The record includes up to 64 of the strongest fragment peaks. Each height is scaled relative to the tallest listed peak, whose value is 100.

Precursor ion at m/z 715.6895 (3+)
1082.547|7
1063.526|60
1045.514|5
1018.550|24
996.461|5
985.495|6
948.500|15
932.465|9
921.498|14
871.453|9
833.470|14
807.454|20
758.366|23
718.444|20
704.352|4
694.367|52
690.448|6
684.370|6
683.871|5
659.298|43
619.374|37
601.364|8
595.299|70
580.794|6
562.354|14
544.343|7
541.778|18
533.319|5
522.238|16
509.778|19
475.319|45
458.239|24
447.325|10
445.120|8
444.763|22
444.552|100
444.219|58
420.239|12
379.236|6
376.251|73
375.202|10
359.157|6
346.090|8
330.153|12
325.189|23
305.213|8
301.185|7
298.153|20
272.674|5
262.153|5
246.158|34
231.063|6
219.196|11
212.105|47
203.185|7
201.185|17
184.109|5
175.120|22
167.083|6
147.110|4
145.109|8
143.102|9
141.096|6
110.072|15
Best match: (itraq8)-AVSGVDDDPNLVHM(ox)EAR
Confidence: confident, 99%
PTMs: an iTRAQ 8-plex tag on the N-terminus and oxidation on M14 | Formula: C82[13C]7H145N26[15N]O32S | Calculated monoisotopic mass: 2144.0475 Da | Precursor mass error: -0.4 ppm | Explained intensity: 73% | Bonds covered: 16 of 16 | Cleavage: one end was not made by the enzyme | Stretches of unproven order: none
Peak identities: {"b1": 376.251, "y5-CH4SO": 595.299, "b8": 1063.526, "y6-CH4SO": 694.367, "internal PN": 212.105, "b2": 475.319, "y5": 659.298, "b4": 619.374, "y2": 246.158, "y4-CH4SO": 458.239, "y9-CH4SO": 1018.550, "internal PNL": 325.189, "y6": 758.366, "y1": 175.120, "b5": 718.444, "y7-CH4SO": 807.454, "y5-CH4SO(2+)": 298.153, "y9-CH4SO(2+)": 509.778, "y9(2+)": 541.778, "y4": 522.238, "b7": 948.500, "imm(H)": 110.072, "b3": 562.354, "b6": 833.470, "y8-CH4SO": 921.498, "y5(2+)": 330.153, "y3": 375.202, "a2": 447.325, "y7": 871.453, "cleaved tag": 305.213, "b4-H2O": 601.364, "internal DDD": 346.090, "y9": 1082.547, "b3-H2O": 544.343, "internal DD": 231.063, "a5": 690.448, "y8": 985.495, "internal SGVD": 359.157, "internal PN-CO": 184.109, "b8-H2O": 1045.514}

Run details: organism=Rattus rattus. Digest: trypsin. Instrument: LTQ Orbitrap Velos, HCD.